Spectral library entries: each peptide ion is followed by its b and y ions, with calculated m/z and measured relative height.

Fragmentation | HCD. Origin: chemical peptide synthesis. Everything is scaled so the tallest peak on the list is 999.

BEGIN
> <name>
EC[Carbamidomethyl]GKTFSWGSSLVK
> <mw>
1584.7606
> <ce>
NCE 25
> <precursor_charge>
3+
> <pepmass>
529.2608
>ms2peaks
- 147.11 70 y1
- 246.18 40 y2
- 267.17 20 y5^2
- 290.08 40 b2
- 295.68 20 y6^2
- 359.27 20 y3
- 388.72 130 y7^2
- 432.23 50 y8^2
- 446.30 50 y4
- 533.33 150 y5
- 590.35 999 y6
- 620.34 20 y11^2
- 648.85 340 y12^2
- 723.31 20 b6
- 728.87 90 y13^2
- 776.43 270 y7
- 810.35 30 b7
- 863.46 130 y8
- 1010.53 20 y9
- 1111.58 20 y10
END

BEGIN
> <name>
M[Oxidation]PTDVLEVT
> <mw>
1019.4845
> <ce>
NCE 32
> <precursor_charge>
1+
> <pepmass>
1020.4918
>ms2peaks
- 120.07 20 y1
- 219.13 40 y2
- 245.10 400 b2
- 346.14 120 b3
- 461.17 799 b4
- 560.24 999 b5
- 673.32 340 b6
- 802.37 440 b7
- 873.46 40 y8
- 901.43 110 b8
END

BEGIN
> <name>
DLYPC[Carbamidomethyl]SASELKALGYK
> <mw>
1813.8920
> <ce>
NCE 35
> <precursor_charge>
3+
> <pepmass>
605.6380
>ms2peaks
- 147.11 390 y1
- 229.12 490 b2
- 310.18 80 y2
- 367.20 150 y3
- 396.75 40 y7^2
- 461.27 30 y8^2
- 480.28 90 y4
- 551.32 230 y5
- 583.82 90 y11^2
- 663.84 330 y12^2
- 679.41 120 y6
- 712.37 999 y13^2
- 792.50 70 y7
- 793.90 150 y14^2
- 921.54 100 y8
- 1008.57 120 y9
- 1079.61 80 y10
- 1166.64 270 y11
- 1326.67 80 y12
END

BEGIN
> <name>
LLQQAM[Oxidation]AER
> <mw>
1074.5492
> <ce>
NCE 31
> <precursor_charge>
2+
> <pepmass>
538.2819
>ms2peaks
- 175.12 150 y1
- 227.18 350 b2
- 297.14 70 y5^2
- 304.16 100 y2
- 355.23 140 b3
- 361.17 30 y6^2
- 375.20 310 y3
- 425.20 130 y7^2
- 481.74 80 y8^2
- 483.29 30 b4
- 522.23 240 y4
- 593.27 609 y5
- 721.33 869 y6
- 849.39 999 y7
- 962.47 100 y8
END

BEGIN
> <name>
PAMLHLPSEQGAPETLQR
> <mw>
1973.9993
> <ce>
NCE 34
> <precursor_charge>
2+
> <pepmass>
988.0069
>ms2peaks
- 169.10 74 b2
- 175.12 96 y1
- 300.14 129 b3
- 413.22 62 b4
- 517.31 28 y4
- 550.28 318 b5
- 656.83 25 y12^2
- 663.36 191 b6
- 743.40 69 y6
- 871.46 27 y8
- 999.52 50 y9
- 1215.60 25 y11
- 1232.61 18 b12
- 1312.65 999 y12
- 1425.73 159 y13
- 1562.79 80 y14
END

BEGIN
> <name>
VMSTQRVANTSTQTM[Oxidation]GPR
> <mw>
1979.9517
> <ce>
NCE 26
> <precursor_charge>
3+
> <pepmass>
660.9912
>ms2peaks
- 175.12 59 y1
- 231.12 176 b2
- 577.28 118 y5
- 705.33 118 y6
- 781.89 118 y14^2
- 806.38 176 y7
- 832.41 294 y15^2
- 875.93 999 y16^2
- 893.41 118 y8
- 941.45 176 y17^2
END